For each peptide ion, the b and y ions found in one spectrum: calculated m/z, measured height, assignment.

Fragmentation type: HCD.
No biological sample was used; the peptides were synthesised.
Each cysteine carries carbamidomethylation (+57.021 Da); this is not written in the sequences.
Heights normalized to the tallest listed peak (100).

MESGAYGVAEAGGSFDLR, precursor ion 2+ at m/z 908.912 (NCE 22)
175.119 7 y1
261.090 7 b2
288.203 15 y2
348.122 6 b3
403.230 4 y3
476.181 16 b5
550.298 6 y4
637.330 5 y5
639.244 15 b6
671.325 5 y13^2+
694.352 8 y6
696.266 7 b7
751.373 38 y7
778.871 24 y16^2+
795.334 27 b8
822.410 41 y8
843.392 3 y17^2+
866.371 12 b9
951.453 37 y9
995.414 10 b10
1022.490 100 y10
1066.451 12 b11
1121.559 19 y11
1123.472 5 b12
1178.580 74 y12
1341.643 38 y13
1412.680 8 y14
1469.702 6 y15
1556.734 10 y16

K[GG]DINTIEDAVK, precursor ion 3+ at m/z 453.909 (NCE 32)
147.113 40 y1
246.181 12 y2
317.218 15 y3
358.172 19 b2
432.245 58 y4
471.256 24 b3
561.288 100 y5
585.299 20 b4
674.372 22 y6
686.347 26 b5
775.420 11 y7

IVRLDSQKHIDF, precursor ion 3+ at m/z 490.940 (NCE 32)
166.086 100 y1
213.160 9 b2
281.113 64 y2
299.190 6 b5^2+
330.179 4 y5^2+
369.261 9 b3
394.197 4 y3
437.725 19 y7^2+
482.345 2 b4
531.256 9 y4
539.312 79 b9^2+
595.854 60 b10^2+
597.372 64 b5
629.831 21 y10^2+
653.367 83 b11^2+
659.351 15 y5
679.365 57 y11^2+
684.404 11 b6
812.462 11 b7
874.442 2 y7
940.557 36 b8

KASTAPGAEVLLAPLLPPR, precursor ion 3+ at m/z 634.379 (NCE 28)
175.119 1 y1
346.726 32 y6^2+
369.224 21 y3
382.245 4 y7^2+
388.219 1 b4
407.209 4 b9^2+
456.743 18 b10^2+
459.256 11 b5
482.309 9 y4
513.285 16 b11^2+
556.309 1 b6
569.827 6 b12^2+
595.393 5 y5
605.346 3 b13^2+
653.872 1 b14^2+
684.367 2 b8
692.445 100 y6
763.482 27 y7
813.410 17 b9
876.567 17 y8
912.479 27 b10
989.651 5 y9
1025.563 20 b11
1138.647 5 b12
1209.684 10 b13

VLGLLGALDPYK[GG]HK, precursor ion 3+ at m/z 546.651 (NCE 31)
147.113 4 y1
213.160 35 b2
270.181 24 b3
284.172 7 y2
383.265 8 b4
393.716 23 y5^2+
451.230 6 y6^2+
496.349 2 b5
507.772 8 y7^2+
526.310 6 y3
543.291 11 y8^2+
571.801 57 y9^2+
624.408 2 b7
628.343 60 y10^2+
684.885 12 y11^2+
689.373 5 y4
713.396 100 y12^2+
769.938 26 y13^2+
786.426 86 y5
901.453 35 y6
1014.537 21 y7
1085.574 9 y8
1142.595 30 y9
1255.679 4 y10

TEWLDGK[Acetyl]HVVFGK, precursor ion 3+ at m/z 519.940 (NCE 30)
147.113 12 y1
204.134 21 y2
231.098 50 b2
343.703 2 y6^2+
351.203 28 y3
417.177 7 b3
428.756 2 y7^2+
450.271 11 y4
457.266 21 y8^2+
514.780 54 y9^2+
549.340 7 y5
571.322 55 y10^2+
664.362 100 y11^2+
686.398 13 y6
728.883 6 y12^2+
913.525 15 y8
1028.552 37 y9
1141.636 7 y10

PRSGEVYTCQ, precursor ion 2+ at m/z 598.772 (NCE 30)
147.076 87 y1
254.161 9 b2
264.132 2 b5^2+
307.107 100 y2
313.666 3 b6^2+
341.193 1 b3
395.198 12 b7^2+
398.215 2 b4
408.155 29 y3
445.722 17 b8^2+
525.737 7 b9^2+
527.257 33 b5
571.218 11 y4
626.326 63 b6
789.389 84 b7
890.437 54 b8
1050.467 20 b9
1099.484 2 y9